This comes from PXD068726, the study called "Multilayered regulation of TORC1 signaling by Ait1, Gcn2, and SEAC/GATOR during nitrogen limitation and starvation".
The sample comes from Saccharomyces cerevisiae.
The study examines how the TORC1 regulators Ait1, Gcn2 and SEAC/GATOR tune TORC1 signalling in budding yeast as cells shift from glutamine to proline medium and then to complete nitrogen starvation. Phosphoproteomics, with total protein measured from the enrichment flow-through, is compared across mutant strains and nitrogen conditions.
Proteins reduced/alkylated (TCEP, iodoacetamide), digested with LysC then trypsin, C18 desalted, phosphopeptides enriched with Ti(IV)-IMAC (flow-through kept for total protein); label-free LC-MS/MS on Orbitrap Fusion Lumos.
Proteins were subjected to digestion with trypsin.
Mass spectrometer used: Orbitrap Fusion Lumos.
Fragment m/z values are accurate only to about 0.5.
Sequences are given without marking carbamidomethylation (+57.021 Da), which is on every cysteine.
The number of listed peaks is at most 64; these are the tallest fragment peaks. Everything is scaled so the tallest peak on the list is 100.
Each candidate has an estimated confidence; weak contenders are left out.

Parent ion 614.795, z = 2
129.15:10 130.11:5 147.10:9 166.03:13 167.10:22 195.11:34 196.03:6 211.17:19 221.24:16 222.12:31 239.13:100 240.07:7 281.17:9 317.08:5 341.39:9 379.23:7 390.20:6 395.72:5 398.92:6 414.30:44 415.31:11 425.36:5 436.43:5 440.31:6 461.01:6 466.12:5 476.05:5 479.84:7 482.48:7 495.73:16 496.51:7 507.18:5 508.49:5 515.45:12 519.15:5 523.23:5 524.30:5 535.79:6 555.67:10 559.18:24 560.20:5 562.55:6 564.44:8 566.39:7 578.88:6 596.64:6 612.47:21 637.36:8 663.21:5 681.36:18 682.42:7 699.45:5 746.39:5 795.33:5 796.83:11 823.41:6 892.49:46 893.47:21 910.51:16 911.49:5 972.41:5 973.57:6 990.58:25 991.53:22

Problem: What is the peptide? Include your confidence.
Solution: THPNS[Phospho]PTPGIK
Confidence: 0.95

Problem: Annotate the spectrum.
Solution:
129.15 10 y1-H2O
130.11 5 n/a
147.10 9 y1
166.03 13 n/a
167.10 22 n/a
195.11 34 n/a
196.03 6 n/a
211.17 19 a2
221.24 16 b2-H2O
222.12 31 n/a
239.13 100 b2
240.07 7 n/a
281.17 9 n/a
317.08 5 n/a
341.39 9 y7-H3PO4++
379.23 7 n/a
390.20 6 y7++
395.72 5 n/a
398.92 6 n/a
414.30 44 y4
415.31 11 y4 isotope
425.36 5 n/a
436.43 5 n/a
440.31 6 n/a
461.01 6 n/a
466.12 5 n/a
476.05 5 n/a
479.84 7 n/a
482.48 7 n/a
495.73 16 y9++
496.51 7 n/a
507.18 5 n/a
508.49 5 n/a
515.45 12 y5
519.15 5 b5-H3PO4
523.23 5 n/a
524.30 5 n/a
535.79 6 n/a
555.67 10 n/a
559.18 24 n/a
560.20 5 n/a
562.55 6 n/a
564.44 8 y10++
566.39 7 n/a
578.88 6 n/a
596.64 6 n/a
612.47 21 y6
637.36 8 n/a
663.21 5 n/a
681.36 18 y7-H3PO4
682.42 7 y7-H3PO4 isotope
699.45 5 n/a
746.39 5 n/a
795.33 5 n/a
796.83 11 n/a
823.41 6 n/a
892.49 46 y9-H3PO4
893.47 21 y8
910.51 16 n/a
911.49 5 n/a
972.41 5 y9-H2O
973.57 6 y9-NH3
990.58 25 y9
991.53 22 n/a

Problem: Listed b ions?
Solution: b2.

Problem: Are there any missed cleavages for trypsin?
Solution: There are none.